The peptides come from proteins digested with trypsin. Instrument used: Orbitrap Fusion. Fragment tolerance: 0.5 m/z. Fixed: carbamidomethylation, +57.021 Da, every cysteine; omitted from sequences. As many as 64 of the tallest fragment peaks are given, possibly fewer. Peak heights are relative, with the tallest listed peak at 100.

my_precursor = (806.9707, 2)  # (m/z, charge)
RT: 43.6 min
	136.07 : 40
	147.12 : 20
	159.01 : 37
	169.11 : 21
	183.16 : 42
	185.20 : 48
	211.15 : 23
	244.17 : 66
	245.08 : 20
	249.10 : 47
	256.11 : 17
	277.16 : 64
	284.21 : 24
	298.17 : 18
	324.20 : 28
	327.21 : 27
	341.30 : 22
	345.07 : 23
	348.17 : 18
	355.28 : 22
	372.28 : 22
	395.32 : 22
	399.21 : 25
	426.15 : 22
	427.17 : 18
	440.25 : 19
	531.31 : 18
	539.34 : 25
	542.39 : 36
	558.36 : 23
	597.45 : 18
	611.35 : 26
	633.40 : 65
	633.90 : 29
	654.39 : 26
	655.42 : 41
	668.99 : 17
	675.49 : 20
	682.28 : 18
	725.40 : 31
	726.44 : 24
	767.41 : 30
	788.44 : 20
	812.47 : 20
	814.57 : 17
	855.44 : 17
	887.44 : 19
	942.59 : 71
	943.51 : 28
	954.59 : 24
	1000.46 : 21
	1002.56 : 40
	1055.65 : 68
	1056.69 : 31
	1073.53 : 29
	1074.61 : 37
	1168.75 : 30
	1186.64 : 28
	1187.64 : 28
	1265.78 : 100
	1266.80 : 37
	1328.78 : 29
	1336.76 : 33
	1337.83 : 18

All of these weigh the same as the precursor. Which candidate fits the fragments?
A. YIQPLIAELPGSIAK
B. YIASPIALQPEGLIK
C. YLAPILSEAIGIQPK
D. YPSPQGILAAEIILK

C; YLAPILSEAIGIQPK.

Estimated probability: 99%
Matched peaks:
  147.12 y1
  244.17 y2
  372.28 y3
  542.39 y5
  655.42 y6
  726.44 y7
  855.44 y8
  942.59 y9
  1055.65 y10
  1168.75 y11
  1265.78 y12
  633.40 y12(2+)
  1336.76 y13
  668.99 y13(2+)
  725.40 y14(2+)
  277.16 b2
  348.17 b3
  558.36 b5
  887.44 b8
  355.28 y3-NH3
  249.10 a2
  943.51 y9 iso1
  1056.69 y10 iso1
  1266.80 y12 iso1
  1337.83 y13 iso1